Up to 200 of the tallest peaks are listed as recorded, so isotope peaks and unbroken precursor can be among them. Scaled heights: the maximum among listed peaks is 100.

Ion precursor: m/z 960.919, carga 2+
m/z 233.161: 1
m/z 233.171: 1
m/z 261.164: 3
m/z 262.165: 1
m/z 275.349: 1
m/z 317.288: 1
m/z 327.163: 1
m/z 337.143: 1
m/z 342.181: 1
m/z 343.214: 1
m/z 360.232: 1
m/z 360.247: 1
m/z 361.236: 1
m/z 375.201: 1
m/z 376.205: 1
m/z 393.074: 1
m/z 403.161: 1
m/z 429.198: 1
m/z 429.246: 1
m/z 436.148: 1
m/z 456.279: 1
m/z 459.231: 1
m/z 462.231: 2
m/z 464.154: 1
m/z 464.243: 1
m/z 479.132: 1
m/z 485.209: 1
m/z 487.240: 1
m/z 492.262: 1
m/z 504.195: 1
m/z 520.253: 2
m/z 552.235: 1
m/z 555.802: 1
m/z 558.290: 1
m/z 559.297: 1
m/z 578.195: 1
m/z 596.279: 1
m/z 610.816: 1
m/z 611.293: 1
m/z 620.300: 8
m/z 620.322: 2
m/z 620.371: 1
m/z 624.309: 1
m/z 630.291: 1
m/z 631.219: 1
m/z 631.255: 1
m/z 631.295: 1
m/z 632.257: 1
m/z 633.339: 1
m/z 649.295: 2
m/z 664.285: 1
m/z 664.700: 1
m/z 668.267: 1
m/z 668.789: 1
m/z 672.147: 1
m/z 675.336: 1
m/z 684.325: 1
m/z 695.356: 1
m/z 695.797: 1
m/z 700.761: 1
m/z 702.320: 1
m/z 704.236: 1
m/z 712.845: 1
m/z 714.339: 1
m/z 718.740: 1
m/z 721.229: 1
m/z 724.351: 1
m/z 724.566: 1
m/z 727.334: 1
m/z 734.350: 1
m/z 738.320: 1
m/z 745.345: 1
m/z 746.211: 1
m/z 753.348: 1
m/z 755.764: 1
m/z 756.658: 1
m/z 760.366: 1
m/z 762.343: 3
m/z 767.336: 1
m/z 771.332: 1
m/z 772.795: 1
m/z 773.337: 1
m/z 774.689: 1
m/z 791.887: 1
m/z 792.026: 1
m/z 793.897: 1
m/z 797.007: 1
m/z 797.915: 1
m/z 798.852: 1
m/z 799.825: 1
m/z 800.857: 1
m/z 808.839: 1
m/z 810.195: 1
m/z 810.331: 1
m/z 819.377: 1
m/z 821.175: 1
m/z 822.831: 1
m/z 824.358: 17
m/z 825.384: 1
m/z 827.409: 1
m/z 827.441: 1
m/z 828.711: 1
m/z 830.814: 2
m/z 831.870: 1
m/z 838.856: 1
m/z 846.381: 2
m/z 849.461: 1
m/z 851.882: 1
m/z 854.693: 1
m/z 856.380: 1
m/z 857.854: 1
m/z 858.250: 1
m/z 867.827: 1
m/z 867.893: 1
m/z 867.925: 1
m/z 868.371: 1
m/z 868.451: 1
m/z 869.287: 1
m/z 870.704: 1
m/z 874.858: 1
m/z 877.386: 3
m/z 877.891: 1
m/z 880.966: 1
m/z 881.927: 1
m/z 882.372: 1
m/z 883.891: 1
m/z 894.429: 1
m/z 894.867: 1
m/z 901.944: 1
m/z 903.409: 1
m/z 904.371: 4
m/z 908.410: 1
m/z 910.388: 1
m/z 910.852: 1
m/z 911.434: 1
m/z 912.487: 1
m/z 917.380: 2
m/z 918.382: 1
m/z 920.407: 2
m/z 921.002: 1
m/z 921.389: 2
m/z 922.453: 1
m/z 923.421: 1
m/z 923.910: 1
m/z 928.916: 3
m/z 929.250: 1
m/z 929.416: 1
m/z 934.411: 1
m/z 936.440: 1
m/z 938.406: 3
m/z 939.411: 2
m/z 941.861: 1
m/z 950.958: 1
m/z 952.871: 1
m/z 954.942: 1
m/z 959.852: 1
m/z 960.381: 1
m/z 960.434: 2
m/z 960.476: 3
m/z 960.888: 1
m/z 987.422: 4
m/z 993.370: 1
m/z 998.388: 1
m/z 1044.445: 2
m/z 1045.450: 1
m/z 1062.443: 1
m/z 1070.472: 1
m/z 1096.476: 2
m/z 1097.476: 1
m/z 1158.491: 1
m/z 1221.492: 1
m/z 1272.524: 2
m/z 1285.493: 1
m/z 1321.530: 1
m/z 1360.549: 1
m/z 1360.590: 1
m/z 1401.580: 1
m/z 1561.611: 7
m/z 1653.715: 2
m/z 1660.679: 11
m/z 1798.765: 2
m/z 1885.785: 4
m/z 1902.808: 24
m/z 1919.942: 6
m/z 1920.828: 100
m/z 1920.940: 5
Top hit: IFVC[Carbamidomethyl]ENNGYGM[Oxidation]GTSAER, probability 0.99
Molecular formula: C79H121N23O29S2 | Monoisotopic mass: 1919.8142 Da | Intensity explained: 53% | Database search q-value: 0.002 | Specificity: one end was not made by the enzyme | Residues the ladder does not order: G12-T13, A15-R17
Identified fragments: 375.201 y3, 462.231 y4, 620.300 y6, 767.336 y7, 824.358 y8, 987.422 y9, 1044.445 y10, 1158.491 y11, 1272.524 y12, 1401.580 y13, 1561.611 y14, 1660.679 y15, 904.371 y16^2, 261.164 b2, 360.232 b3, 520.253 b4, 649.295 b5, 877.386 b7, 934.411 b8, 923.421 y9-CH4SO, 485.209 y9-H2O^2, 772.795 y14-NH3^2, 745.345 b6-H2O, 917.380 b8-NH3, 233.161 a2, 492.262 a4, 928.916 precursor-CH4SO^2, 1920.828 precursor, 262.165 b2 iso1, 361.236 b3 iso1, 918.382 b8-NH3 iso1, 929.416 precursor-CH4SO^2 iso1, 1045.450 y10 iso1

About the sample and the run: Proteins were digested with trypsin. Acquisition was done on timsTOF Pro.